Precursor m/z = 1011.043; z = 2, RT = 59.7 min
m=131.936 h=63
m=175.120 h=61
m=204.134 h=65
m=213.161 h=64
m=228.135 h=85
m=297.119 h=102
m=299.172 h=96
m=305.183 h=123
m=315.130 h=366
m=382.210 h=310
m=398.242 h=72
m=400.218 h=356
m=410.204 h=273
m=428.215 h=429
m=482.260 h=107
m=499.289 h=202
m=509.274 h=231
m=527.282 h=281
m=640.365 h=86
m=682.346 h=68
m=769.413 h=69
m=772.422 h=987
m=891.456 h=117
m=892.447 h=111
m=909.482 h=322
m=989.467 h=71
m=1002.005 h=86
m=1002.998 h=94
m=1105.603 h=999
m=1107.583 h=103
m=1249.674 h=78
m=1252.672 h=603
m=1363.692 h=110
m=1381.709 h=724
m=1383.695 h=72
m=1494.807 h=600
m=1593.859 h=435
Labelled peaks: y2 at 204.13 | int. IV at 213.16 | int. GGI at 228.14 | b4-H2O at 297.12 | int. AGGI at 299.17 | y3 at 305.18 | b4 at 315.13 | a5 at 400.22 | b5-H2O at 410.20 | b5 at 428.22 | a6 at 499.29 | b6-H2O at 509.27 | b6 at 527.28 | b7 at 640.37 | y12-H2O^2+ at 682.35 | b8 at 769.41 | y7 at 772.42 | y8-H2O at 891.46 | y8-NH3 at 892.45 | y8 at 909.48 | y10 at 1105.60 | b12 at 1249.67 | y11 at 1252.67 | y12-H2O at 1363.69 | y12 at 1381.71 | y13 at 1494.81 | y14 at 1593.86
Proposed sequence: EAGGIVIEFPVHPIQETGK (confidence 0.99)
Theoretical neutral mass: 2020.0629 Da | Explained intensity: 88% | Bond coverage: 10 of 18 | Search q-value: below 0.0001 | Protein match: Dehydratase, IlvD/Edd family (BruAb2_0293, Q579F7) | Location: 80-98 | Organism: Brucella abortus | Observed mass: 2020.071 Da

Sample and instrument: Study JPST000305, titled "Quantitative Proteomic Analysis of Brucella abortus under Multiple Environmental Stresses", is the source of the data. Taxonomy: Brucella abortus. Sample conditions: strain: 104-M; material: cells. The sample was digested using trypsin. Instrument of acquisition: Q Exactive.